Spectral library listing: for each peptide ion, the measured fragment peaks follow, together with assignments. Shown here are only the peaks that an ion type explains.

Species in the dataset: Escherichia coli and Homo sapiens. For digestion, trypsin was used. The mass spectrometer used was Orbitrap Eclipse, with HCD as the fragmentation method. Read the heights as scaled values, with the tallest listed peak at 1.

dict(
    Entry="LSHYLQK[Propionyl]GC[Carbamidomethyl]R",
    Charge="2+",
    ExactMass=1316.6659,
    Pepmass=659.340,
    x=[110.071, 136.075, 158.093, 175.119, 201.123, 320.171, 338.182, 388.162, 392.171, 473.250, 501.245, 559.281, 572.284, 576.291, 602.797, 704.349, 817.432, 980.493],
    RelativeIntensity=[0.57, 0.18, 0.12, 0.66, 0.13, 0.26, 0.53, 0.14, 0.17, 0.15, 0.27, 0.84, 0.19, 0.20, 0.14, 0.36, 0.86, 1.00],
    ann=["immonium H", "immonium Y", "y1-NH3", "y1", "b2", "b3-H2O", "b3", "int. SHY", "y3", "a4", "b4", "y8++", "b9++", "y4", "y9++", "y5", "y6", "y7"]
)
Chance of being right: 90%